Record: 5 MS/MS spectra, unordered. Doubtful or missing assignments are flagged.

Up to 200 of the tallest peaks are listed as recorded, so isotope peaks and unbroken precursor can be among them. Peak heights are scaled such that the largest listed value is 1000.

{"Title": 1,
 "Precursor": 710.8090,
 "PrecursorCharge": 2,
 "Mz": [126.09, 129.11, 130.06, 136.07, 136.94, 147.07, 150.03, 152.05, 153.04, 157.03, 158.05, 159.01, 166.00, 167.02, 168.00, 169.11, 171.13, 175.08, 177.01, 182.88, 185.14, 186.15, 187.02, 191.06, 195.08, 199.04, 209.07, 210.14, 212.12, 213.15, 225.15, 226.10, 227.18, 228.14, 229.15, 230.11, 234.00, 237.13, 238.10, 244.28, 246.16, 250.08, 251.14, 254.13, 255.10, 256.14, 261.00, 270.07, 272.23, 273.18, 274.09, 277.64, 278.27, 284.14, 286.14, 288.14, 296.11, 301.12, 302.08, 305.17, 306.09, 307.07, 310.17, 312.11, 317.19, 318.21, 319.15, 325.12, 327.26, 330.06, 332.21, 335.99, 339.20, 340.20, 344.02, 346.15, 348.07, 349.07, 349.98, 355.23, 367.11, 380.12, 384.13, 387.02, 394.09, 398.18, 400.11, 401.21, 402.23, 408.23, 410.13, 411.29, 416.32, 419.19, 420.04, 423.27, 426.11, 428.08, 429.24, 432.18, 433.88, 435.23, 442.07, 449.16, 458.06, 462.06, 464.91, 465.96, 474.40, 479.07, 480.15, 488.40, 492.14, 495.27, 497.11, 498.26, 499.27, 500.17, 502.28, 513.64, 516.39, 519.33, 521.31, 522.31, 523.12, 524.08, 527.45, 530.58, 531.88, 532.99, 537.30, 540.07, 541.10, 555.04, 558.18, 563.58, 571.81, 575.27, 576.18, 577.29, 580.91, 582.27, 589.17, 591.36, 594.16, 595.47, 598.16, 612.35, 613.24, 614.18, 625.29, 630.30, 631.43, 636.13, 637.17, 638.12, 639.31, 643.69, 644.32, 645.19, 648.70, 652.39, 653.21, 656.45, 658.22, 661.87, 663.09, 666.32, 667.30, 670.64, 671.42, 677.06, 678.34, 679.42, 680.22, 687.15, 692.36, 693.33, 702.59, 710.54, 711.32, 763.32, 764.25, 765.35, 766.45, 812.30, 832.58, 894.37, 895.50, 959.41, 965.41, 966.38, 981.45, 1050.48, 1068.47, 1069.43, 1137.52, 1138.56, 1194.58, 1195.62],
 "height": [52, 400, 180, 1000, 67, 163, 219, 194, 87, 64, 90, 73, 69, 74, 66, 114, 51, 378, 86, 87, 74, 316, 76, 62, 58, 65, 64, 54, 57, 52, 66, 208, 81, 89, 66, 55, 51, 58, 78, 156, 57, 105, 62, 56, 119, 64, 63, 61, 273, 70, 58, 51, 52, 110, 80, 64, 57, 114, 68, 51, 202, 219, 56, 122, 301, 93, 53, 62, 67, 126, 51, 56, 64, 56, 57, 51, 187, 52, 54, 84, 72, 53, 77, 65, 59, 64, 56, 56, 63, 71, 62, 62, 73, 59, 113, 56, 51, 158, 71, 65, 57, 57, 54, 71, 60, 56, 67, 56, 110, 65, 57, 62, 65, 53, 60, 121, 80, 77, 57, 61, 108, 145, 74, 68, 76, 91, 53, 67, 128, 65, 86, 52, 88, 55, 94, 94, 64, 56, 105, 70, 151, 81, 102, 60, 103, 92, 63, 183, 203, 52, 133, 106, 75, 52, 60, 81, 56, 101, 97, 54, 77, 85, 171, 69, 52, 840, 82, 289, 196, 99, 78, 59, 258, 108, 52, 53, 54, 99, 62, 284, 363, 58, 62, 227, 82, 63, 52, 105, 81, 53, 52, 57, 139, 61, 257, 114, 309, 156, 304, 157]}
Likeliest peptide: KGS[Phospho]SSEVFSDAAR (uncertain, 60%); else KGSS[Phospho]SEVFSDAAR (outside chance, 35%)
The doubt is over which residue is modified.
Peak labels (first sequence):
158.05  a2 or y1-NH3
169.11  b2-NH3
175.08  y1
186.15  b2
228.14  y2-H2O
246.16  y2
255.10  b3-H3PO4
317.19  y3
325.12  a3
335.99  b3-NH3
429.24  b5-H3PO4
432.18  y4
519.33  y5
558.18  b6-H3PO4
661.87  prec-H3PO4^2
666.32  y6
765.35  y7
766.45  y7 isotope
894.37  y8
981.45  y9
1050.48  y10-H2O
1068.47  y10
1069.43  y10 isotope
1137.52  y11-H3PO4
1138.56  y11-H3PO4 isotope
1194.58  y12-H3PO4
1195.62  y12-H3PO4 isotope

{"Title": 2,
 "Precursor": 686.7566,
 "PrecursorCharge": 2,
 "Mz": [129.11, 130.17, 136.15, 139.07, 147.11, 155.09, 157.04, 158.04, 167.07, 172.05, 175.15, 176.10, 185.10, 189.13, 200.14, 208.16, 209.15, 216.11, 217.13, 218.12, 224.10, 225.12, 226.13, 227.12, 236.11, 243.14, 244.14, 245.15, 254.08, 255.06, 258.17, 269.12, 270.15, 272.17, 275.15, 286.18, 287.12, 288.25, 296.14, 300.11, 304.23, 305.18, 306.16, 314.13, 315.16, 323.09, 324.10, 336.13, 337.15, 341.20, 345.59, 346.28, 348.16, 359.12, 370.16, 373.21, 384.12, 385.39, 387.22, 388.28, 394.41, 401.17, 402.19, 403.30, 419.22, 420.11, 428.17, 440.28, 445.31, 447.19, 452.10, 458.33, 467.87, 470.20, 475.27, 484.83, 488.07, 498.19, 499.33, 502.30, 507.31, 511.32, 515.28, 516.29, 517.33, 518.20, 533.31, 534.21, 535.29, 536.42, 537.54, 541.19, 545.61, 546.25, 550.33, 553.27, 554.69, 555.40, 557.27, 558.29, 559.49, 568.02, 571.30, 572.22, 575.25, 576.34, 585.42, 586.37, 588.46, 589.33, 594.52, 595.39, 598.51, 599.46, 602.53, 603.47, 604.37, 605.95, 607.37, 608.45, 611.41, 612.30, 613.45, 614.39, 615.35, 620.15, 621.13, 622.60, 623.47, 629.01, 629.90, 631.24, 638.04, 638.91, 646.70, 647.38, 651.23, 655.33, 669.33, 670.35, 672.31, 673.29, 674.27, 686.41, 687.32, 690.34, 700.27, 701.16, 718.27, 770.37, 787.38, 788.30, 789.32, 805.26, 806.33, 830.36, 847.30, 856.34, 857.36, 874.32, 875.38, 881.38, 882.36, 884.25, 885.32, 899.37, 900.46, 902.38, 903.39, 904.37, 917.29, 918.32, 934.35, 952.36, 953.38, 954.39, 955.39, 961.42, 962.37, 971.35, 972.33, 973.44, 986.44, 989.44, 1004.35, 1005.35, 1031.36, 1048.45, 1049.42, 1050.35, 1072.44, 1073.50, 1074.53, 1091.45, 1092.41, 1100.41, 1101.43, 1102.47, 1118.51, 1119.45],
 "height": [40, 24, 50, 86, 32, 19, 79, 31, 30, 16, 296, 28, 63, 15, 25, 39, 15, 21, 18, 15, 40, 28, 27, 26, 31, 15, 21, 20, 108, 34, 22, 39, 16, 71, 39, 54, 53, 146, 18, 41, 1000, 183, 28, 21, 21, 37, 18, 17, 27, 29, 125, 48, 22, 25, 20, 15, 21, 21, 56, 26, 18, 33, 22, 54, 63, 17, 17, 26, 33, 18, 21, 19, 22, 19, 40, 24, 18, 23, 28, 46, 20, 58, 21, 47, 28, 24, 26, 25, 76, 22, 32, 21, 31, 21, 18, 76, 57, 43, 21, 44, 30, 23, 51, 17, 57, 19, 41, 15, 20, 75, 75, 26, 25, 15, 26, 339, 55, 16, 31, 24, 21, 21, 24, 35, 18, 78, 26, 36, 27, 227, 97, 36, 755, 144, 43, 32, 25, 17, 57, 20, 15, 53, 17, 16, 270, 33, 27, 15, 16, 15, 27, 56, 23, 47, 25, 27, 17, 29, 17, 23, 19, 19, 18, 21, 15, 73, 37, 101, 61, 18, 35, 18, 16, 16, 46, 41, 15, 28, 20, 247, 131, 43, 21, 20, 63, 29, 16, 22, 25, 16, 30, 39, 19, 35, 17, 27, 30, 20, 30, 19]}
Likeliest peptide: S[Phospho]PSSEDDRDER (uncertain, 50%); else SPSS[Phospho]EDDRDER (outside chance, 30%); else SPS[Phospho]SEDDRDER (outside chance, 15%)
The doubt is over which residue is modified.
Peak labels (first sequence):
167.07  b2-H3PO4
175.15  y1
254.08  b3-H3PO4
304.23  y2
341.20  b4-H3PO4
345.59  y5^2
419.22  y3
420.11  y3 isotope
470.20  b5-H3PO4
575.25  y4
576.34  y4 isotope
603.47  y10^2
638.04  prec-H3PO4^2
690.34  y5
700.27  b7-H3PO4
701.16  b7-H3PO4 isotope
856.34  b8-H3PO4
857.36  b8-H3PO4 isotope
971.35  b9-H3PO4
972.33  b9-H3PO4 isotope
1100.41  b10-H3PO4

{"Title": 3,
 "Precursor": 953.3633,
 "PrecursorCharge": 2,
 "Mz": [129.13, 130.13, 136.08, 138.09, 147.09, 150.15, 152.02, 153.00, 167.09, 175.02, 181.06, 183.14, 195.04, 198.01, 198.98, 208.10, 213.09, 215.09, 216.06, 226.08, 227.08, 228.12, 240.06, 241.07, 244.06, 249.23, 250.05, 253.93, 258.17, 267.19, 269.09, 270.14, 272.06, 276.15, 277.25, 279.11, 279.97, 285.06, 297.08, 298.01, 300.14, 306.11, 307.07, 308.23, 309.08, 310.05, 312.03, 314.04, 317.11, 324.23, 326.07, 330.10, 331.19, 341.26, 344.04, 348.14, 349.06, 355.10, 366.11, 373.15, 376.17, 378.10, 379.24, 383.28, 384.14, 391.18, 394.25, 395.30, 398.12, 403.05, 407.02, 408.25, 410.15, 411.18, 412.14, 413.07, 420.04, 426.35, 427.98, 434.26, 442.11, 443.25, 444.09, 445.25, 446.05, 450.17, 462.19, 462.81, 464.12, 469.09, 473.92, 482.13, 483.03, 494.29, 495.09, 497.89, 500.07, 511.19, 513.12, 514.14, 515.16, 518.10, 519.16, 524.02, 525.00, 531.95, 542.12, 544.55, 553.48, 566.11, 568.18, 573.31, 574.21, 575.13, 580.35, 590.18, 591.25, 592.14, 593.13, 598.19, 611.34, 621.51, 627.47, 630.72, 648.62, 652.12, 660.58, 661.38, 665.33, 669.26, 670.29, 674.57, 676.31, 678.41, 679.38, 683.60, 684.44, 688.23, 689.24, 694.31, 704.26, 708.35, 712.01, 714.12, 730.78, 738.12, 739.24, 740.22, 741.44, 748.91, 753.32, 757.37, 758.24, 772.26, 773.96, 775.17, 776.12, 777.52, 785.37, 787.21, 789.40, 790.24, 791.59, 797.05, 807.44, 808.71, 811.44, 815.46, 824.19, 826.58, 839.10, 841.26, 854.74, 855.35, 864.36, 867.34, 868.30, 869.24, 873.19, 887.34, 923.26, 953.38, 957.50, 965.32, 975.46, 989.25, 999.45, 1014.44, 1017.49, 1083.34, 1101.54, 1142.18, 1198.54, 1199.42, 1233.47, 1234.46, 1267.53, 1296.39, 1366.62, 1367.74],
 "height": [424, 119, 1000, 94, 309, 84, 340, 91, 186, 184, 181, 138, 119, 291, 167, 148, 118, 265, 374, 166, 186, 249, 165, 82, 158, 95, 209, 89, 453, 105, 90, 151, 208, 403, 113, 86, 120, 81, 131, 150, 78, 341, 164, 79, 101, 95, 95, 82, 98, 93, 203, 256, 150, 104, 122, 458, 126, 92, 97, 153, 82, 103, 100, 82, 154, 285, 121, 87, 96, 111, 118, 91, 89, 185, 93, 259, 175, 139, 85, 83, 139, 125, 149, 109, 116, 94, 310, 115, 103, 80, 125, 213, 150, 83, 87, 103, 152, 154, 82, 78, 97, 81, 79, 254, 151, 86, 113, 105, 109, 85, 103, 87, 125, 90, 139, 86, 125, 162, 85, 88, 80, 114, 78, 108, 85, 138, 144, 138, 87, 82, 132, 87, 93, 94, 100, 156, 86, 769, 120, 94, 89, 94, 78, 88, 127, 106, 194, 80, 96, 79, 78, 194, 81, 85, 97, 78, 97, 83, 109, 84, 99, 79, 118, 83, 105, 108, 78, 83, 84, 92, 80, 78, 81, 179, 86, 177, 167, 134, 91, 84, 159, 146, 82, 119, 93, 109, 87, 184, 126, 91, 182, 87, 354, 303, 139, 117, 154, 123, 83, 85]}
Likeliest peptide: GASQVS[Phospho]PSEQS[Phospho]PEADEK (secure, 99%)
Peak labels:
129.13  b2 or y1-H2O
147.09  y1
216.06  b3
276.15  y2
344.04  b4
391.18  y3
443.25  b5
462.19  y4
574.21  y5-NH3
591.25  y5
670.29  y6-H2O
688.23  y6
757.37  y7-H3PO4
758.24  y7-H3PO4 isotope
855.35  y7
923.26  b9
1014.44  y9-H3PO4
1101.54  y10-H3PO4
1198.54  y11-H3PO4
1199.42  y10
1296.39  y11

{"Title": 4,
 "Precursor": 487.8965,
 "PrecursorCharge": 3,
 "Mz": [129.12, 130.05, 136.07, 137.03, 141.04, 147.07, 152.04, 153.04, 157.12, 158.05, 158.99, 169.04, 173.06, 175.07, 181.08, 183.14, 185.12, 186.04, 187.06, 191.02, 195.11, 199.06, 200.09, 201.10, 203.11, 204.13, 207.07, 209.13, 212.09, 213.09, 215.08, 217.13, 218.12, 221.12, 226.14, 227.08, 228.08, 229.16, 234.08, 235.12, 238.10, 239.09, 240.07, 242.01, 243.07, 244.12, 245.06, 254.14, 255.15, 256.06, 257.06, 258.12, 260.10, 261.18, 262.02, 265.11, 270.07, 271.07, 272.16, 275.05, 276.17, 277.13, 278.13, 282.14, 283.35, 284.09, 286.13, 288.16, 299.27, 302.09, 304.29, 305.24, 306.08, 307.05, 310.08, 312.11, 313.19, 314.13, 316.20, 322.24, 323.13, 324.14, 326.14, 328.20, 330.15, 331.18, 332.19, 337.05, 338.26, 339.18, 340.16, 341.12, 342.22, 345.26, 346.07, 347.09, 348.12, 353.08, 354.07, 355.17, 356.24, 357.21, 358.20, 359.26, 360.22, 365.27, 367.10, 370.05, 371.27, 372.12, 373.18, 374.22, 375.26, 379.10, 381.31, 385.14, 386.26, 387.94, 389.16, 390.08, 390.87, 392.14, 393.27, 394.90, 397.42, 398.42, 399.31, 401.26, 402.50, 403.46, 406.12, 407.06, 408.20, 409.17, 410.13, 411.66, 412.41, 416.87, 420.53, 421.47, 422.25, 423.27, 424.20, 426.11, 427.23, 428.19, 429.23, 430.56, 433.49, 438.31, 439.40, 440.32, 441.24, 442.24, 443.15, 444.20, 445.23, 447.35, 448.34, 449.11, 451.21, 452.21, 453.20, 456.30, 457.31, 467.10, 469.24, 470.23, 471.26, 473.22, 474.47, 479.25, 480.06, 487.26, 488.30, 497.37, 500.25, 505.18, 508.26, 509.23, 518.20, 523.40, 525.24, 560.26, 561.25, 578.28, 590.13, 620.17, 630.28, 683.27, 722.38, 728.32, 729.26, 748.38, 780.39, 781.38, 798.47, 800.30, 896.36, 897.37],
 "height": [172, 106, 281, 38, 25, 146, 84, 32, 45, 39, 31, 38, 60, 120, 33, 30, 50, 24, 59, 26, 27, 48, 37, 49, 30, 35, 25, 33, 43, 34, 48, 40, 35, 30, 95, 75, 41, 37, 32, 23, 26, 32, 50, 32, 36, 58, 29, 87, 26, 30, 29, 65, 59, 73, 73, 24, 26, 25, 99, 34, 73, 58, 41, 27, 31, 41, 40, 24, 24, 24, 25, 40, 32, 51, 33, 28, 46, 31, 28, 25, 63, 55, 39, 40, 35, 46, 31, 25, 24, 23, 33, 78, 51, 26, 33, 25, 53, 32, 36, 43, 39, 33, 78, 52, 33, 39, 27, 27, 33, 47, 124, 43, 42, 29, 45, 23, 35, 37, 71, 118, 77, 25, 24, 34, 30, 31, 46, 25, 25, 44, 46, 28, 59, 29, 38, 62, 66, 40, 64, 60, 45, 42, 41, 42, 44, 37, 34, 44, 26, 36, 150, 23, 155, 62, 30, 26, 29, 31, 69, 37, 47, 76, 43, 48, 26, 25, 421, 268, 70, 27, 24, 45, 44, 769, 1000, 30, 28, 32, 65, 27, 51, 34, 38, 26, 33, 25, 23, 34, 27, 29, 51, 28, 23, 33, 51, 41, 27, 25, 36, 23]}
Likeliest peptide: RPSQPPASST[Phospho]PEK (uncertain, 50%); else RPSQPPASS[Phospho]TPEK (uncertain, 40%); else RPSQPPAS[Phospho]STPEK (outside chance, 5%)
The doubt is over which residue is modified.
Peak labels (first sequence):
129.12  a1 or y1-H2O
147.07  y1
226.14  a2
254.14  b2
258.12  y2-H2O
276.17  y2
313.19  a3
341.12  b3
355.17  y3-H2O
373.18  y3
374.22  y3 isotope
441.24  a4
451.21  b4-H2O
452.21  b4-NH3
469.24  b4
630.28  y6-H3PO4
728.32  y6
896.36  y8
897.37  y8 isotope

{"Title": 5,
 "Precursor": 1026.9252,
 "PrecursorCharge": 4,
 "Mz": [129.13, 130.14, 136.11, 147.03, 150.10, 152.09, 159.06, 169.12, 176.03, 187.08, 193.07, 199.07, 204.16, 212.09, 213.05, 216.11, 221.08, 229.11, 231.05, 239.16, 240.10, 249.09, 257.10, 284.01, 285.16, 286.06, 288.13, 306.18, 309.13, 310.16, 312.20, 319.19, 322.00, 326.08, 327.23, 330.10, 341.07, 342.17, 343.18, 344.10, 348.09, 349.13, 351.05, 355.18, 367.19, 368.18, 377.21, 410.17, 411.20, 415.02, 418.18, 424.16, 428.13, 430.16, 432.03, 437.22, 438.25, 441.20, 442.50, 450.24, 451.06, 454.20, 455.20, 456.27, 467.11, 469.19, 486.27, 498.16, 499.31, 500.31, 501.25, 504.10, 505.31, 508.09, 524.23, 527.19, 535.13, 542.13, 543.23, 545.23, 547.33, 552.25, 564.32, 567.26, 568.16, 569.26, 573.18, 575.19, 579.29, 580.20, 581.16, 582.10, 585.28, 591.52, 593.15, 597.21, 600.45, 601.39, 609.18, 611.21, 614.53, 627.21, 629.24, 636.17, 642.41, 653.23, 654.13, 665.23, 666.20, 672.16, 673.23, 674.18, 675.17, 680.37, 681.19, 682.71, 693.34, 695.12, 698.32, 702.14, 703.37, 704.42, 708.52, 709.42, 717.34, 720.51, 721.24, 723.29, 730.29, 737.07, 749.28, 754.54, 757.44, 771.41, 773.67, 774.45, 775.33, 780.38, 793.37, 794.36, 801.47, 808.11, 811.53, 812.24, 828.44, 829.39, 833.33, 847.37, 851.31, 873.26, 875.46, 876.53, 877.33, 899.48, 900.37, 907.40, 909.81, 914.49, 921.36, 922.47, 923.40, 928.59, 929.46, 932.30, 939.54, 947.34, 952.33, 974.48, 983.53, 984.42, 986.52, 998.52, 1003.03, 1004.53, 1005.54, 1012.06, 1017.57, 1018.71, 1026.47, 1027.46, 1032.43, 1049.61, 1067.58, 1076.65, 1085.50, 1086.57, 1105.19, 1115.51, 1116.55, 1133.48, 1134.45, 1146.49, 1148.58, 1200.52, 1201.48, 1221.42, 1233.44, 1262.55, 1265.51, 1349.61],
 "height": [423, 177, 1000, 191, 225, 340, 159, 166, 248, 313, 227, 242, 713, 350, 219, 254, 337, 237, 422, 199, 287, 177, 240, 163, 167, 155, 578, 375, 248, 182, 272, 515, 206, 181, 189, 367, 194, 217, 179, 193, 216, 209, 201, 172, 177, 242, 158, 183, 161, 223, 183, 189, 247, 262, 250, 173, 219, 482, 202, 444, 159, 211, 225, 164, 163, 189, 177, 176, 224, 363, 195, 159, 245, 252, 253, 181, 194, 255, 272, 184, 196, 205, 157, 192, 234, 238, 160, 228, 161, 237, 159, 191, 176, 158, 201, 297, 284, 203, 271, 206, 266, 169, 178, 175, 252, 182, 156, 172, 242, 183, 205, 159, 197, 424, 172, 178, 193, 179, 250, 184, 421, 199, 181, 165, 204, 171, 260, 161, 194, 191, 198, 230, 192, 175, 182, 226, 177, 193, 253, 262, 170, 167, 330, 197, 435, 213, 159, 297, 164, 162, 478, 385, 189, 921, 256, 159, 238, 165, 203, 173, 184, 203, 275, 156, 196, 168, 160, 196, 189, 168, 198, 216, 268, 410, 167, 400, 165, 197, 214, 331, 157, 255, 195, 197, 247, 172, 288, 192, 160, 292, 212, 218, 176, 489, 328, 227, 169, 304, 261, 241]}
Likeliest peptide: no confident match

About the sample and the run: Source organism: Mus musculus. MS/MS acquired on Orbitrap Fusion Lumos. Low-resolution MS/MS; allow 0.5 m/z on fragment masses.